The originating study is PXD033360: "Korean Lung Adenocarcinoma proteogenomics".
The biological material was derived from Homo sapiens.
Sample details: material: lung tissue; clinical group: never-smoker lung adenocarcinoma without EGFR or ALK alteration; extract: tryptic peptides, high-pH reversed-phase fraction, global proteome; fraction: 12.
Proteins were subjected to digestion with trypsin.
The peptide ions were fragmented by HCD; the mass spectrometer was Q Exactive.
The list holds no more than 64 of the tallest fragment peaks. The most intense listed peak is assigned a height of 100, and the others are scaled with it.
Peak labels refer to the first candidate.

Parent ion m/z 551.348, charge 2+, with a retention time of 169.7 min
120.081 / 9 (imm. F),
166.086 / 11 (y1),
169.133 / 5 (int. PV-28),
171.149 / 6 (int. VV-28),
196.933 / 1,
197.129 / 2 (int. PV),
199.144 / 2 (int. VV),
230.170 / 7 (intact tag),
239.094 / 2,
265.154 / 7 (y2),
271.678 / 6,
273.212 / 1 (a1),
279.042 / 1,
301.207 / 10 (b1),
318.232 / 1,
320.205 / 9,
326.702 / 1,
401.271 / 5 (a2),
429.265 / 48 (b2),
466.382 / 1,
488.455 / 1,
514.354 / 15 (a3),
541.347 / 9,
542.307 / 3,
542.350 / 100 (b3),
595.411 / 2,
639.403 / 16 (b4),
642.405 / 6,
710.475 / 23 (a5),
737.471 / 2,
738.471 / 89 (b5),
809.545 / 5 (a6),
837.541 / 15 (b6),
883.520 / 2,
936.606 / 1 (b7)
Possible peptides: {"[TMT6plex]-AQLPVVVF": "99%"}
Monoisotopic mass: 1100.6797 Da
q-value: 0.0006
From protein: Superkiller complex protein 2 (SKIC2, Q15477)
Position in protein: 565-572
Observed mass: 1100.681 Da